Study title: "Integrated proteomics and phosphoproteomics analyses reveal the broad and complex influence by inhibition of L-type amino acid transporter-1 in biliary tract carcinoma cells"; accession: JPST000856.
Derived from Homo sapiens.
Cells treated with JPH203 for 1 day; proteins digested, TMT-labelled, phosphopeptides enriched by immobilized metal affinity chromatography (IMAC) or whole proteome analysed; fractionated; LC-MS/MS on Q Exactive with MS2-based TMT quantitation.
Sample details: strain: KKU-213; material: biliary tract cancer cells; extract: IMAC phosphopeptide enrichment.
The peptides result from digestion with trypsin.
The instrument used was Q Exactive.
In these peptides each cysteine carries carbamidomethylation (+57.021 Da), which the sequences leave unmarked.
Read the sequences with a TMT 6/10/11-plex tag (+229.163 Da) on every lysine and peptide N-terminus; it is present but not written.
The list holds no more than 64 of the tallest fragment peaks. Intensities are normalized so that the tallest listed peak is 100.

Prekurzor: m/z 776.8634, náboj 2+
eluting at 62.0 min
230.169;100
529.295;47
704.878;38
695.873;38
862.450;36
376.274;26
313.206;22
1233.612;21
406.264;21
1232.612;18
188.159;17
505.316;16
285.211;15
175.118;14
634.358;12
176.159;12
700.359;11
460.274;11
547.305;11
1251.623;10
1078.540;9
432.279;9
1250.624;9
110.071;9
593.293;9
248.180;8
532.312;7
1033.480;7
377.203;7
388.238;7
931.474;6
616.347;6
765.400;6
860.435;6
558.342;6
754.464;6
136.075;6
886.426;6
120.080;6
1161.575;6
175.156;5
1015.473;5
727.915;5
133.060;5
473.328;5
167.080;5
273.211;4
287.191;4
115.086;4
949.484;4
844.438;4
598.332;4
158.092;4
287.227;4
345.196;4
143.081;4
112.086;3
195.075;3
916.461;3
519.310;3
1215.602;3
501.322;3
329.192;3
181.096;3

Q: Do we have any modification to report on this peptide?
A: Yes, this peptide has oxidation on M1 and phosphorylation on S3.

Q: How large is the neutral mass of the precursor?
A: From (m/z − 1.00728) × 2 we get 1551.712 Da.

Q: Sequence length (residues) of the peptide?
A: 8 amino acid residues.

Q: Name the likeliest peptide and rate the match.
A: M(ox)FS(ph)PMEEK, almost certain, 99%

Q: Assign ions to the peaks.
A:
imm. F: 120.080
cleaved tag: 230.169
y1: 376.274
b1: 377.203
b2-CH4SO: 460.274
y2: 505.316
b3-H3PO4: 593.293
y3-H2O: 616.347
y3: 634.358
y4: 765.400
y5-H2O: 844.438
y5: 862.450
y6-H3PO4: 931.474
y7-H3PO4: 1078.540

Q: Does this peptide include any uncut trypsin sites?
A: No site was missed.

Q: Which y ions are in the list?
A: y1, y2, y3, y4 and y5.